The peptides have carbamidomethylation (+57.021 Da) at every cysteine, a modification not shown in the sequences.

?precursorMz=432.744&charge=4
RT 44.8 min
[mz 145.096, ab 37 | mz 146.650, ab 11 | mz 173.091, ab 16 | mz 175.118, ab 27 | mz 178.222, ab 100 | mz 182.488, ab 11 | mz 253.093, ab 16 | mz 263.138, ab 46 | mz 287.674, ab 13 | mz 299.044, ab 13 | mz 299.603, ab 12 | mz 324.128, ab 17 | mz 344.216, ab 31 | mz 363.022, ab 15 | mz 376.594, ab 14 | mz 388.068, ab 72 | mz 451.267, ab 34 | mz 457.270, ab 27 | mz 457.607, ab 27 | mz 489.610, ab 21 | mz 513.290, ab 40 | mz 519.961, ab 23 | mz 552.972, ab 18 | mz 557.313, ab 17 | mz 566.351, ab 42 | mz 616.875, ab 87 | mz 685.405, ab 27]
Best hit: ATADHTFALILAATRR
Match confidence: almost certain, 99%
PTMs: none; Elemental formula: C76H126N24O22; Matched intensity: 49%; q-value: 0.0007; Measured neutral mass: 1726.947 Da; Residues the ladder does not order: A3-D4, F7-I10, A12-R15
Peaks accounted for: a2 (145.096), b2 (173.091), y1 (175.118), DH internal (253.093), y5^2+ (287.674), ADH internal (324.128), y6^2+ (344.216), y12^3+ (457.270), y12^3+ isotope (457.607), y15^3+ (552.972), y5-NH3 (557.313), y10^2+ (566.351), y11^2+ (616.875), y12^2+ (685.405)

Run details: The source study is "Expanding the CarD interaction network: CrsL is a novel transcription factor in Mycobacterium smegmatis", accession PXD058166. Sample from Mycolicibacterium smegmatis. The peptides result from digestion with trypsin. Mass spectrometer Orbitrap Fusion Lumos, fragmentation HCD.